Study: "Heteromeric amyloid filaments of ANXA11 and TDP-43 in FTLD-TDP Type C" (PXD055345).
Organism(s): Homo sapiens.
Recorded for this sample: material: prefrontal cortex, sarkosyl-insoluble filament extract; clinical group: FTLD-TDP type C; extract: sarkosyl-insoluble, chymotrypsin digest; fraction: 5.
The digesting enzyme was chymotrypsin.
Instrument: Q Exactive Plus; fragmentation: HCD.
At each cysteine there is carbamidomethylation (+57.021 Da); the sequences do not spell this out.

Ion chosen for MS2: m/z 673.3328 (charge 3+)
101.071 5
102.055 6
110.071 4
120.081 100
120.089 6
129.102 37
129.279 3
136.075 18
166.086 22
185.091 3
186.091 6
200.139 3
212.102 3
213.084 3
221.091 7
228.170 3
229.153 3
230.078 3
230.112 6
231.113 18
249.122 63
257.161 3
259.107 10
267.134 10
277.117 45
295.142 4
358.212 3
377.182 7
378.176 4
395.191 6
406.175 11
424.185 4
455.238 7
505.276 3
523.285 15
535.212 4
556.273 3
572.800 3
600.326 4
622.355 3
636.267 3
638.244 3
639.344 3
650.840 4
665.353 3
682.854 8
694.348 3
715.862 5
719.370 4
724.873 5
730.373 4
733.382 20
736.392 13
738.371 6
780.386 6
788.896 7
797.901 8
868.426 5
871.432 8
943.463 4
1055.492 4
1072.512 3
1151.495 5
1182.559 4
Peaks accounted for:
166.086  y1 +F
267.134  y2 +T
395.191  y3 +Q
523.285  y4 +K
622.355  y5 +V
736.392  y6 +N
639.344  y11^2+
682.854  y12^2+ +S
733.382  y13^2+ +T
797.901  y14^2+ +E
871.432  y15^2+ +F
277.117  b2 +EF
424.185  b3 +F
377.182  y3-H2O
505.276  y4-H2O
719.370  y6-NH3
724.873  y13-NH3^2+
788.896  y14-H2O^2+
259.107  b2-H2O
406.175  b3-H2O
535.212  b4-H2O
636.267  b5-H2O
1151.495  b10-H2O
102.055  a1
249.122  a2
200.139  int AK
212.102  int QT-H2O
228.170  int VK
230.078  int DN
230.112  int QT
257.161  int KQ
295.142  int FF
101.071  imm(Q)
120.081  imm(F)
Call: EFFETSAKDNINVKQTF (99%)
Theoretical neutral mass: 2016.9793 Da; Precursor error: -1.3 ppm; Explained intensity: 70%; Bond coverage: 11 of 16; Measured neutral mass: 2016.977 Da